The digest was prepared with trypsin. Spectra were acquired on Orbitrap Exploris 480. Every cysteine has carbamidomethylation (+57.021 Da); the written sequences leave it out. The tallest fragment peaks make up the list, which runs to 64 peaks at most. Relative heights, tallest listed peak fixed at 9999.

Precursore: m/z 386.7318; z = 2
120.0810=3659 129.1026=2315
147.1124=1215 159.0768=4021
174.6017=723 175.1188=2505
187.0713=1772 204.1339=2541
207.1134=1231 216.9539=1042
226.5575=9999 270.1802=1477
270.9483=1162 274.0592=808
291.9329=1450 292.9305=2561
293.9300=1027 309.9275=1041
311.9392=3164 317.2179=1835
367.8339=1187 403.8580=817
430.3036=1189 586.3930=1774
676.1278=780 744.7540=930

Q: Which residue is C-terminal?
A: K, lysine.

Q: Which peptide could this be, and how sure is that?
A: DAGVIIGK [confident, 99%]

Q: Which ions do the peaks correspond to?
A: 159.0768 is a2, 204.1339 is y2, 129.1026 is y1-H2O, 317.2179 is y3, 586.3930 is y6, 187.0713 is b2, 270.1802 is internal GVI, 147.1124 is y1, 430.3036 is y4

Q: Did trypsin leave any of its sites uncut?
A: None.

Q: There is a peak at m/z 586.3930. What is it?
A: m/z: 586.3930 | Ion: y6 | Description: the last 6 residues (GVIIGK), charge 1+

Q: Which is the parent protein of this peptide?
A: Cytoplasmic protein (DAEQUDRAFT_704390, A0A165T0M4, Daedalea quercina), residues 37 to 44; the same sequence is also encoded elsewhere (other genes: 1).